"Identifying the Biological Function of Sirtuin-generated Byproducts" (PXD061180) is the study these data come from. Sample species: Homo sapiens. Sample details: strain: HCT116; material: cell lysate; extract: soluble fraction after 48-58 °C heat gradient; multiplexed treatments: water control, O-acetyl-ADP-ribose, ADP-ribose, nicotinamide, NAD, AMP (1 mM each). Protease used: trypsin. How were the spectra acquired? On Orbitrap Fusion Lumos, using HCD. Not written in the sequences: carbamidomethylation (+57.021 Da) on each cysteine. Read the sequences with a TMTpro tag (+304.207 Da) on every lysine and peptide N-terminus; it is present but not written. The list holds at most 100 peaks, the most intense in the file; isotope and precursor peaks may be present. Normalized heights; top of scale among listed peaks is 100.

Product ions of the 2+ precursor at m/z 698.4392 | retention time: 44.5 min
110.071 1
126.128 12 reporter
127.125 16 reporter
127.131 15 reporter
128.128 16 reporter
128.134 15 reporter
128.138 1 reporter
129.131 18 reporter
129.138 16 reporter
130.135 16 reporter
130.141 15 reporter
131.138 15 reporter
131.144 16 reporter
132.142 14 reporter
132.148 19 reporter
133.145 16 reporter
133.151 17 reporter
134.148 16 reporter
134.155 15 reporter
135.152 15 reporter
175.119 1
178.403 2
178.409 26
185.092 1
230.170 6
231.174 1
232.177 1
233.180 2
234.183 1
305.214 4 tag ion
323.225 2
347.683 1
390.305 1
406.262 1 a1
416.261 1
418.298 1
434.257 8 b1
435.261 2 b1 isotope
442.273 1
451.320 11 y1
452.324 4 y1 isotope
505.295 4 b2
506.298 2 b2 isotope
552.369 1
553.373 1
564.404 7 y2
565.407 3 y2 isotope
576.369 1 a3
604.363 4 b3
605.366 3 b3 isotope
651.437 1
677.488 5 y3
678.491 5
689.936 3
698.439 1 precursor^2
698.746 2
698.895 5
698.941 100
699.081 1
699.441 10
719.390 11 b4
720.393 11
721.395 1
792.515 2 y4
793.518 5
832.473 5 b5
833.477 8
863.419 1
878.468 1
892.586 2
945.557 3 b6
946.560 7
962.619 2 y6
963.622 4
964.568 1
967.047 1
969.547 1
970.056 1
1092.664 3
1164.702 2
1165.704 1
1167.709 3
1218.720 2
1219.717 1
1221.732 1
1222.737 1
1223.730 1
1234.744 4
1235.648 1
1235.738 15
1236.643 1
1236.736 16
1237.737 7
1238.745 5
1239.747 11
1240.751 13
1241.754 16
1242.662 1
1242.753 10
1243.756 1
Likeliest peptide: EAVDILK
Est. probability: 99%
Mods: only the fixed ones
Molecular formula: C51[13C]14H112N10[15N]4O18
Theoretical neutral mass: 1394.8630 Da
Share of listed intensity explained: 52%
Bond coverage: 6 of 6
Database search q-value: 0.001
Order taken from the database: none